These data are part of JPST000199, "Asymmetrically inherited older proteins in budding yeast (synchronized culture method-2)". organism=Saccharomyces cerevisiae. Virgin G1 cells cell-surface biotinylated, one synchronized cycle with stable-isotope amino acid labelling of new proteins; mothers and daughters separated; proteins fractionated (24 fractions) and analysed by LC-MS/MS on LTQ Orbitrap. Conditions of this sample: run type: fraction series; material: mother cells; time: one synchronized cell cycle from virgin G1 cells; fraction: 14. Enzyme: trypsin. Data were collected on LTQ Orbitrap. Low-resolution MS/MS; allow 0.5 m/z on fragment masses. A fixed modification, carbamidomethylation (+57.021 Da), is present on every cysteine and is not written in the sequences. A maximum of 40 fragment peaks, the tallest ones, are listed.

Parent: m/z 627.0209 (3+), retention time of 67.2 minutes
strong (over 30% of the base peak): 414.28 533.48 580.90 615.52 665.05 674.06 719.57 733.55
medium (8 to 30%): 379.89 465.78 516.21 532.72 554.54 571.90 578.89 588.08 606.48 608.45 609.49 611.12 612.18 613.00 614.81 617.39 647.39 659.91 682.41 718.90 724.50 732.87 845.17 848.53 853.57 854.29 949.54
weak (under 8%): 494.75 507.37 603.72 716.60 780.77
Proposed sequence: TAFK(+6)PHELTESVLPAAR(+6)
Reliability: probable
Elemental formula: C72[13C]12H135N23O25
Error: +0.4 ppm
Explained intensity: 45%
Backbone bonds with an ion: 7 of 16
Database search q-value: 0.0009
Source protein: Cytochrome b-c1 complex subunit 2, mitochondrial (QCR2, P07257)
Taxon: Saccharomyces cerevisiae
Observed mass: 1878.041 Da
Matched peaks:
- y5+, 533.48
- y12++, 665.05
- b12++, 674.06
- y7+, 719.57
- b10++, 580.90
- b11-H2O++ or y6-NH3+, 615.52
- y15++, 854.29
- y8+, 848.53
- b10-H2O++, 571.90
- y9+, 949.54
- b8++, 465.78
- b9-H2O++, 507.37
- y14++, 780.77